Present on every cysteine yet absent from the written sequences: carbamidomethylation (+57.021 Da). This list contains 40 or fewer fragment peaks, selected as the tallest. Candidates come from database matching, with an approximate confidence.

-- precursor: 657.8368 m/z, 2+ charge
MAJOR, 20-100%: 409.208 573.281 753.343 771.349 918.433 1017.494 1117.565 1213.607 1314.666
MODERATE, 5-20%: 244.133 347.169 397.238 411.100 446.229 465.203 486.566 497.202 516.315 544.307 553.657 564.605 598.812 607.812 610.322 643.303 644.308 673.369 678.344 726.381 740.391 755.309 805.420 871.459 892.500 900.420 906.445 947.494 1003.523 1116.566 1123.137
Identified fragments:
1017.494,y8
1314.666,prec
1213.607,y10
918.433,y7
771.349,y6
409.208,y3
753.343,y6-H2O
1116.566,y9
544.307,b5
397.238,b4
643.303,y5
347.169,FQA internal
900.420,y7-H2O
726.381,b7-NH3
516.315,a5
497.202,AYFD internal
244.133,y2-H2O
598.812,y10-NH3²⁺
Candidate peptides: {"TPVVFQAYFDK": "99%"}
Modifications: none; Calculated mass: 1313.6656 Da; Precursor mass error: -5.0 ppm; Explained intensity: 65%; Residues the ladder does not order: A7-Y8, F9-K11

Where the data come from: Digest: trypsin. The experiment used timsTOF Pro as its mass spectrometer.